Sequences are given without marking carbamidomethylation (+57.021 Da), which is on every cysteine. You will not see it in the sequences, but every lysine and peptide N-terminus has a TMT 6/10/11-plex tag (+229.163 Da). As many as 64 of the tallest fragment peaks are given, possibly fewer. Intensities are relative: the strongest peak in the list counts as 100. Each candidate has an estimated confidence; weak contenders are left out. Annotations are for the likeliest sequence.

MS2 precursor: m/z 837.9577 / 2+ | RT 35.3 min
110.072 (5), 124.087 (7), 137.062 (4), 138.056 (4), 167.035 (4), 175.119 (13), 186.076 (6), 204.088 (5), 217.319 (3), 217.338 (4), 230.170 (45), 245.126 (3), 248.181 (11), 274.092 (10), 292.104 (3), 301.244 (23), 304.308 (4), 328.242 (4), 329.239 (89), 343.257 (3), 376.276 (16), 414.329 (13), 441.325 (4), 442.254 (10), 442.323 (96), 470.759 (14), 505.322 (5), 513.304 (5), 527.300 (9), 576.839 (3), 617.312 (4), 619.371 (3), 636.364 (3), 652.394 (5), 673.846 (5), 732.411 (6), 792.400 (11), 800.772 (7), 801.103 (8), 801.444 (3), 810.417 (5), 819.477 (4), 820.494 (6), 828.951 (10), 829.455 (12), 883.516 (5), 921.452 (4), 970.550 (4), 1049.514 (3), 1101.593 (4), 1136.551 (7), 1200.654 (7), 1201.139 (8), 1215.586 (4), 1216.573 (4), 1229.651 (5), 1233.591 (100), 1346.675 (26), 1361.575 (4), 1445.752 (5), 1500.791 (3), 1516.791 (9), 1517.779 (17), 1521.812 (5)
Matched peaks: 175.119 y_1, 792.400 y_7, 921.452 y_8, 1049.514 y_9, 1136.551 y_10, 1233.591 y_11, 617.312 y_11++, 1346.675 y_12, 673.846 y_12++, 329.239 b_1, 442.323 b_2, 883.516 b_6, 970.550 b_7, 1101.593 b_8, 1229.651 b_9, 1500.791 b_12, 245.126 y_2-NH3, 1215.586 y_11-H2O, 1216.573 y_11-NH3, 301.244 a_1, 414.329 a_2, 828.951 precursor-H2O++, 829.455 precursor-NH3++, 230.170 tag ion
Suggested sequence: VIPSQESMQLASR
Match confidence: 0.99
Molecular formula: C68[13C]4H124N19[15N]O23S | Monoisotopic mass: 1673.8973 Da | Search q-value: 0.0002 | Precursor neutral mass: 1673.901 Da | Stretches of unproven order: L10-S12

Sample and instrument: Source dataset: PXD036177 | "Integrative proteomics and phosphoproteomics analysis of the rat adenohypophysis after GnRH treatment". Origin (species): Rattus norvegicus. The sample: material: adenohypophysis; multiplexed conditions: negative control and GnRH (gonadorelin) treated. The peptides result from digestion with trypsin. Instrument = Q Exactive HF; fragmentation = HCD.